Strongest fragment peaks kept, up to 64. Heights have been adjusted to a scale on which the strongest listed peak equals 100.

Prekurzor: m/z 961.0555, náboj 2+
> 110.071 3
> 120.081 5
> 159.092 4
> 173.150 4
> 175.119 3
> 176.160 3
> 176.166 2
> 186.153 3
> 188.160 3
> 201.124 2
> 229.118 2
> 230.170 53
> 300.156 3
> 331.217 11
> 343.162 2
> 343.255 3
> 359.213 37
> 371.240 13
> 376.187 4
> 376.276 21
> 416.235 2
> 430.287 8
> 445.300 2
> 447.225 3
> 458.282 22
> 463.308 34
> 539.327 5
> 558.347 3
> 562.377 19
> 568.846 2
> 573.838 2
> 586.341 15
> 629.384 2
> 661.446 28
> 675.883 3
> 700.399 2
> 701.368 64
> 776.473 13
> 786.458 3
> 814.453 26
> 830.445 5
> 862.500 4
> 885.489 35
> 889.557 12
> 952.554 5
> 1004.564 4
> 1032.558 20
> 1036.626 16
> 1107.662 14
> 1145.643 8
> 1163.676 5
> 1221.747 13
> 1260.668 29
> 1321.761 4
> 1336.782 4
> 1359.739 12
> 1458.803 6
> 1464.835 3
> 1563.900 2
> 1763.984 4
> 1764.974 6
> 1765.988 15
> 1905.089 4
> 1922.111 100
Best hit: [+229.1629]-EVQDLAFLDVVSK[+229.1629]
Match confidence: firm
Calculated mass: 1920.0974 Da; Mass error: -0.5 ppm; Cleavages seen: 12 of 12; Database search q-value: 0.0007; Source protein: Rap1 GTPase-GDP dissociation stimulator 1 (RAP1GDS1, P52306); Location: 571-583; Observed mass: 1920.096 Da; Residues the ladder does not order: none
Ions assigned:
F immonium	120.081
internal DL-CO	201.124
internal DL	229.118
tag ion	230.170
internal DLA	300.156
a1	331.217
internal VQD	343.162
b1	359.213
internal FLD	376.187
y1	376.276
a2	430.287
y2-H2O	445.300
internal DLAF	447.225
b2	458.282
y2	463.308
a3	558.347
y3	562.377
b3	586.341
y4	661.446
b4	701.368
y5	776.473
a5	786.458
b5	814.453
b6	885.489
y6	889.557
a7	1004.564
b7	1032.558
y7	1036.626
y8	1107.662
b8	1145.643
b9	1260.668
b10	1359.739
b11	1458.803

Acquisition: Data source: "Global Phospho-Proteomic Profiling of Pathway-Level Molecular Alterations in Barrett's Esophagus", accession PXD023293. Sampled organism(s): Homo sapiens. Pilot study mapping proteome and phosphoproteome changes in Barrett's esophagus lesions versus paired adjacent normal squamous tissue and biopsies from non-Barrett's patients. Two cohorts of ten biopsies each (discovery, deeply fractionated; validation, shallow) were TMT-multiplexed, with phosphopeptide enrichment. Conditions of this sample: material: esophageal biopsy; multiplexed: Barrett's esophagus, paired adjacent normal and non-Barrett's control biopsies. Digestion of the proteins employed trypsin. Analysis was carried out on Q Exactive HF-X. Multiply charged fragments may be listed at their singly charged m/z, since the data were charge-deconvoluted.